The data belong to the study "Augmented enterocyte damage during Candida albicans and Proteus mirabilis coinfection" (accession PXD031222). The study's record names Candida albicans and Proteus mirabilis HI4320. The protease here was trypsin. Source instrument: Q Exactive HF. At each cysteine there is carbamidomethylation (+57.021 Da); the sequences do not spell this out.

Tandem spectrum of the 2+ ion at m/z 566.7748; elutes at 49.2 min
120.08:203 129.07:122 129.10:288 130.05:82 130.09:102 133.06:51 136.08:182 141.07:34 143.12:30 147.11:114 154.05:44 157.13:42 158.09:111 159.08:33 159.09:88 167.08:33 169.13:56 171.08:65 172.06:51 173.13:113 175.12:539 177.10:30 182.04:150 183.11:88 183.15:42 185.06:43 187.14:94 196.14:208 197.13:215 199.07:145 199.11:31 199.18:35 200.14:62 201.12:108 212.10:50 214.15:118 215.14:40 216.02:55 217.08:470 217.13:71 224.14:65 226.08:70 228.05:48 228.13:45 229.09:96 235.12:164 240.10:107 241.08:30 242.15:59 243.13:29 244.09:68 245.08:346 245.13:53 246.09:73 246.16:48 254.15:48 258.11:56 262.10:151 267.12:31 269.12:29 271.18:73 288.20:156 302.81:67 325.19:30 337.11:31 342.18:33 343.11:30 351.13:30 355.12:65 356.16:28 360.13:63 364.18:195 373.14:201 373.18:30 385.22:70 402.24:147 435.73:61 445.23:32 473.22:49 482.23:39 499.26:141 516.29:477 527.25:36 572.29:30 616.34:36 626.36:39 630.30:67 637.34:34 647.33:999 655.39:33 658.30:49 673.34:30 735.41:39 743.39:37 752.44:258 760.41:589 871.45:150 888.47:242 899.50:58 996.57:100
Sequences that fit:
1) N(deam)EQLMNNIR 0.98
Molecular formula: C45H77N15O17S
Error: +0.7 ppm
Taxon: Proteus mirabilis
Explained peaks:
647.33: y5+
760.41: y6+
175.12: y1+
516.29: y4+
217.08: a2+
245.08: b2+
888.47: y7+
373.14: b3+
288.20: y2+
871.45: y7-NH3+
402.24: y3+
499.26: y4-NH3+
214.15: internal QL-CO
158.09: y1-NH3+
240.10: internal EQ-H2O
229.09: internal NN
271.18: y2-NH3+
246.09: internal MN
385.22: y3-NH3+
630.30: y5-NH3+
355.12: b3-H2O+
360.13: internal MNN
200.14: internal NI-CO
242.15: internal QL
258.11: internal EQ
473.22: internal LMNN
228.05: b2-NH3+
228.13: internal NI
342.18: internal NNI